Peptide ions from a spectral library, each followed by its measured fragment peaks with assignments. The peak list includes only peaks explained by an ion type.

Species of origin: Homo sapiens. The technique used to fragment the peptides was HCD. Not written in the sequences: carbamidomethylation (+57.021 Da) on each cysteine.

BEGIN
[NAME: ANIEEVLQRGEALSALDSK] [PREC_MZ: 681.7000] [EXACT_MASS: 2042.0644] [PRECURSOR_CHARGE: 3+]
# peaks
129.102(100%) <y1-H2O>
130.086(16%) <y1-NH3>
147.113(27%) <y1>
158.093(10%) <a2>
169.061(12%) <b2-NH3>
186.088(51%) <b2>
216.135(8%) <y2-H2O>
234.145(32%) <y2>
258.145(12%) <y5-H2O^2+>
299.170(13%) <b3>
300.156(9%) <internal-ALD>
349.171(14%) <y3>
372.177(7%) <internal-IEE>
620.328(8%) <y6>
694.384(7%) <y13^2+>
694.886(12%) <y13^2+ M+1>
804.447(7%) <y8>
808.435(11%) <y15^2+>
872.958(13%) <y16^2+>
929.499(7%) <y17^2+>
END
Confidence: 0.99